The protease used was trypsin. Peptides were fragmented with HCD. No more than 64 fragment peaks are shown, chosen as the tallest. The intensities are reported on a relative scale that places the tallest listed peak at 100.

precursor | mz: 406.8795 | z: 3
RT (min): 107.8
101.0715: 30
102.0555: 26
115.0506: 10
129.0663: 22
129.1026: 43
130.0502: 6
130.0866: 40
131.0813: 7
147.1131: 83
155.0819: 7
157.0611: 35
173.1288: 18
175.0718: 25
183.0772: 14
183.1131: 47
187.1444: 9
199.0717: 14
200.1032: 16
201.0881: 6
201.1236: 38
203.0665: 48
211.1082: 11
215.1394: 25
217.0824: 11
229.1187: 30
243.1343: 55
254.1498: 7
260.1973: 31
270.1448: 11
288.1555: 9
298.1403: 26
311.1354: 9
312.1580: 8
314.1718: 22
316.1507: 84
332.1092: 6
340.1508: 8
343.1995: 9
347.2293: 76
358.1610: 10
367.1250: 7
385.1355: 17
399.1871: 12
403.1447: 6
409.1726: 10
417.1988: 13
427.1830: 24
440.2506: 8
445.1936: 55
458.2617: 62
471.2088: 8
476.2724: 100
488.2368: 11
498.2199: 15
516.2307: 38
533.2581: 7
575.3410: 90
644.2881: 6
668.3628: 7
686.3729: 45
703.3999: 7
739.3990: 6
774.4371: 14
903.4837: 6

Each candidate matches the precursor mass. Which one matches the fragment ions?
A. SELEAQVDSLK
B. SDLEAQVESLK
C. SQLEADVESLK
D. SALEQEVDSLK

Best fit: B

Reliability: 99%
Fragment ions:
- 101.0715: imm(Q)
- 102.0555: imm(E)
- 129.1026: y(1)-18
- 130.0866: y(1)-17
- 147.1131: y(1)
- 173.1288: internal SL-28
- 175.0718: a(2)
- 183.0772: internal EA-18
- 183.1131: internal SL-18
- 199.0717: internal ES-18
- 200.1032: internal AQ
- 201.0881: internal EA
- 201.1236: internal SL
- 203.0665: b(2)
- 215.1394: internal LE-28
- 217.0824: internal ES
- 229.1187: internal DL
- 243.1343: internal LE
- 260.1973: y(2)
- 288.1555: a(3)
- 298.1403: b(3)-18
- 314.1718: internal LEA
- 316.1507: b(3)
- 340.1508: internal DLE-18
- 343.1995: y(6)-18(2+)
- 347.2293: y(3)
- 358.1610: internal DLE
- 417.1988: a(4)
- 427.1830: b(4)-18
- 445.1936: b(4)
- 458.2617: y(4)-18
- 476.2724: y(4)
- 488.2368: a(5)
- 498.2199: b(5)-18
- 516.2307: b(5)
- 575.3410: y(5)
- 644.2881: b(6)
- 686.3729: y(6)-17
- 703.3999: y(6)
- 774.4371: y(7)
- 903.4837: y(8)